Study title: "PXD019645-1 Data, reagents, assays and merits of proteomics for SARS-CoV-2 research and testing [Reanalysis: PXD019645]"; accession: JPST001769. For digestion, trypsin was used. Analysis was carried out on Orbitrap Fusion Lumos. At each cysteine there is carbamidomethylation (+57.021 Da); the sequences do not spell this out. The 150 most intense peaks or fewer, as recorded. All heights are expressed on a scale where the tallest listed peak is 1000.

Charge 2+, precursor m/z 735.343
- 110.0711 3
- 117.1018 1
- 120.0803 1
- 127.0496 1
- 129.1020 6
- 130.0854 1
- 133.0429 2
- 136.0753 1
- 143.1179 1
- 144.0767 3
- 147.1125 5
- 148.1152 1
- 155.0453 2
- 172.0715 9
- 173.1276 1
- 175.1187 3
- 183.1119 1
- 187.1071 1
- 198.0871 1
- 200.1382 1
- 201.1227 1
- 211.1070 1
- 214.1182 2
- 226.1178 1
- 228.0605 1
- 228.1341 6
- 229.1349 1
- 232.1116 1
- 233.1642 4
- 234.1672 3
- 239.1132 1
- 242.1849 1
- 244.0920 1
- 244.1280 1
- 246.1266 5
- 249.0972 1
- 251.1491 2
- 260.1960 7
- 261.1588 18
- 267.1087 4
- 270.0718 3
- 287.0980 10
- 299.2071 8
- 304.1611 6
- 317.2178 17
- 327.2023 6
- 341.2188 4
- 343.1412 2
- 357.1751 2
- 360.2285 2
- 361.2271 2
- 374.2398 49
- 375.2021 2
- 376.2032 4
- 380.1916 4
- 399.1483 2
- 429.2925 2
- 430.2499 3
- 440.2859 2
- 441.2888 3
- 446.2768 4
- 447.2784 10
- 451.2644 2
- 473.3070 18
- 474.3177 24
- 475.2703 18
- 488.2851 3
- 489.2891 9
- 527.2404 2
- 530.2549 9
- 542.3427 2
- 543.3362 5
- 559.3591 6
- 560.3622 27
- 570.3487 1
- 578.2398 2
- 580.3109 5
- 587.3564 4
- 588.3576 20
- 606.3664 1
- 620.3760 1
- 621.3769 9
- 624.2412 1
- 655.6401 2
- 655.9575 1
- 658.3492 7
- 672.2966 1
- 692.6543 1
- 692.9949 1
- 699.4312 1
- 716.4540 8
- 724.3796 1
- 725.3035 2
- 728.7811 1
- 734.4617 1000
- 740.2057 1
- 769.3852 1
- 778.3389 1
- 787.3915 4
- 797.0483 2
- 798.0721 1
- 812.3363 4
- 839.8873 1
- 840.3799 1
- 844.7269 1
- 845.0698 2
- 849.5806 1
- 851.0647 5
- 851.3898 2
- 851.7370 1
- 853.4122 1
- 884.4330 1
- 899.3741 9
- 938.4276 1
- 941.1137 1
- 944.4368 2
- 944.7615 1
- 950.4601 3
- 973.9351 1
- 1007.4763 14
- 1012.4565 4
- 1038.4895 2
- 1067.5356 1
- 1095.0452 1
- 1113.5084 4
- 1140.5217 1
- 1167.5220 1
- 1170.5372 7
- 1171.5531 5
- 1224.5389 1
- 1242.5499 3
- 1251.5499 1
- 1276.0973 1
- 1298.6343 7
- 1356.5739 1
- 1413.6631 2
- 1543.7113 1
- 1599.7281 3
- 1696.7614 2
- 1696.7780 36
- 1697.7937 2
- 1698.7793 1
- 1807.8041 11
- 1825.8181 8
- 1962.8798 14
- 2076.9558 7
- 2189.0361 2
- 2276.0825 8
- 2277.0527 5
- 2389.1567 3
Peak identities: y2 (261.1588), y8 (899.3741), b6 (658.3492), y1-H2O (129.1020), b2 (228.1341), y1 (147.1125), y9 (1012.4565), y10 (1113.5084), y7 (812.3363), y11 (1242.5499), y5 (578.2398), b3 (357.1751), y6 (725.3035), imm(F) (120.0803), y2-NH3 (244.1280), b2-NH3 (211.1070), y1-NH3 (130.0854), a2 (200.1382), y1 13C (148.1152), y11-H2O (1224.5389), y12 (1356.5739), b2 13C (229.1349)
Match: LNETLSSFSDDNK (fairly confident, 90%)
Mods: none; Formula: C61H96N16O26; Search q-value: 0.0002; Residues the ladder does not order: S9-D11